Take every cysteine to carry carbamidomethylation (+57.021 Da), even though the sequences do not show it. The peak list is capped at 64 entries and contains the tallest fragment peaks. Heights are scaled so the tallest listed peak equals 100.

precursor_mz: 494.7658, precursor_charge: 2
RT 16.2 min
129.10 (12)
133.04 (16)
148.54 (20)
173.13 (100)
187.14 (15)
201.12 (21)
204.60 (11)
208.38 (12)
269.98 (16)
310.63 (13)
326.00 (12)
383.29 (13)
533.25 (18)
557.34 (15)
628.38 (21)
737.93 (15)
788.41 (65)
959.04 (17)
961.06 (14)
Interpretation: TVCATALPR (90%)
Modified residues: only the fixed ones; Calculated monoisotopic mass: 987.5172 Da; Error: -0.1 ppm; Matched intensity: 56%; Bond coverage: 3 of 8; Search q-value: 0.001; Order not shown by the fragments: T1-V2, T5-R9
Assigned peaks: {"133.04": "imm(C(cam))", "173.13": "a2", "201.12": "b2", "557.34": "y5", "628.38": "y6", "788.41": "y7"}

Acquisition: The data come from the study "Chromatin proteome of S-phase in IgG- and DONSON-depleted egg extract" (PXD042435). Organism(s): Xenopus laevis. Sample conditions: material: egg extract replicating chromatin; fraction: band 08. Proteins were digested with trypsin. Instrument of acquisition: Orbitrap Fusion Lumos.